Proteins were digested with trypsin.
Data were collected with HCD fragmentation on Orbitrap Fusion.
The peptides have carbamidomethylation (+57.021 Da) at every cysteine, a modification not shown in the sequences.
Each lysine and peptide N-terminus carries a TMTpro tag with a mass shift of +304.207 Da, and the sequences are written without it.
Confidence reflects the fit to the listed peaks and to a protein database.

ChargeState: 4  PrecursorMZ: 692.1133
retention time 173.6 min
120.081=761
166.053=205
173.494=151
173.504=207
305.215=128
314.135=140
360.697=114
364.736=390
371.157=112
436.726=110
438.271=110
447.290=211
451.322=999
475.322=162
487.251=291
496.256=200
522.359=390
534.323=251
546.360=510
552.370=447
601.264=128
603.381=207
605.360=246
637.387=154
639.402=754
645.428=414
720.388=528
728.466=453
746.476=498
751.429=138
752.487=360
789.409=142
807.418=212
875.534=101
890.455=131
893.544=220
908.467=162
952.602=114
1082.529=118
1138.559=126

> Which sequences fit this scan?
AASADSTTEGTPTDGFTVLSTK (0.99)

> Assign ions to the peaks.
451.322 y1, 552.370 y2, 639.402 y3, 752.487 y4, 952.602 y6, 447.290 b2, 534.323 b3, 605.360 b4, 720.388 b5, 807.418 b6, 908.467 b7, 1138.559 b9, 789.409 b6-H2O, 890.455 b7-H2O, 314.135 internal-PTD, 371.157 internal-PTDG, 120.081 imm. F, 305.215 intact tag
Likely interfering peptide: GLAVTFVSDENDAK [z=3] - 475.322 b2, 522.359 y2, 546.360 b3, 637.387 y3, 645.428 b4, 746.476 b5, 751.429 y4, 893.544 b6, 1082.529 y7